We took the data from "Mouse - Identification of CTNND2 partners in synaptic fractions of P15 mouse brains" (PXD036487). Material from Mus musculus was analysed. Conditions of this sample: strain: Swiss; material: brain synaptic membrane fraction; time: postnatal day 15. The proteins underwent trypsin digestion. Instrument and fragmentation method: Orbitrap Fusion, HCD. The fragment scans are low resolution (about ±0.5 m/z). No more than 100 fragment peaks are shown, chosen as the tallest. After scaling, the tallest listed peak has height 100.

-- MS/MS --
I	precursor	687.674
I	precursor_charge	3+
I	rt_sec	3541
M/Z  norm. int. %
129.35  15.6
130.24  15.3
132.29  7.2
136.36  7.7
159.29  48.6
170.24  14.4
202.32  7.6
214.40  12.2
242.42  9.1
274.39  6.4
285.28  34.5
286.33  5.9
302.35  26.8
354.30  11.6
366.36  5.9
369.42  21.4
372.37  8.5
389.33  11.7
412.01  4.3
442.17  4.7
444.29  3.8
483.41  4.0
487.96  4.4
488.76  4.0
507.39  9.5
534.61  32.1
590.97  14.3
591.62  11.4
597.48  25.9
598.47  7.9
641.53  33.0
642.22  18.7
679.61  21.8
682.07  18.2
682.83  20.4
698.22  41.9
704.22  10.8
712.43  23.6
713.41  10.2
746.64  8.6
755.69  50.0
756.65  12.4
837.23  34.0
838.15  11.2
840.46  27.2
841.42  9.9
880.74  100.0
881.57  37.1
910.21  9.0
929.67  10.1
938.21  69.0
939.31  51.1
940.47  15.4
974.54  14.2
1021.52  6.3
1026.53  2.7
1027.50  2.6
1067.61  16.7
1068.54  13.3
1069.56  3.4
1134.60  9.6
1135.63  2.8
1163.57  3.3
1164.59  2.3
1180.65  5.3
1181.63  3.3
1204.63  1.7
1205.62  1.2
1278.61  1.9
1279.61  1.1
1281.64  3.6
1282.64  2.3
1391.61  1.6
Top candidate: WDSYDLTIKVQDGGNPPR
P(correct): 99%
Also possible: none in contention
PTMs: none | Monoisotopic mass: 2059.9963 Da | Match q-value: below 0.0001 | Source protein: Protocadherin 1 (Pcdh1, F7BJK1) | Location: 82-99 | Taxon: Mus musculus | Precursor neutral mass: 2060.000 Da
Interpreted peaks: 136.36 is immonium Y, 159.29 is immonium W, 242.42 is y4^2+, 274.39 is a2, 302.35 is b2, 369.42 is y3, 389.33 is b3, 483.41 is y4, 534.61 is y10^2+, 590.97 is y11^2+, 597.48 is y6, 598.47 is y6 iso1, 641.53 is y12^2+, 682.07 is precursor-H2O^3+, 698.22 is y13^2+, 712.43 is y7, 713.41 is y7 iso1, 746.64 is y14-H2O^2+, 755.69 is y14^2+, 837.23 is y15^2+, 840.46 is y8, 841.42 is y8 iso1, 880.74 is y16^2+, 938.21 is y17^2+, 1067.61 is y10, 1068.54 is y10 iso1, 1180.65 is y11, 1181.63 is y11 iso1, 1281.64 is y12, 1282.64 is y12 iso1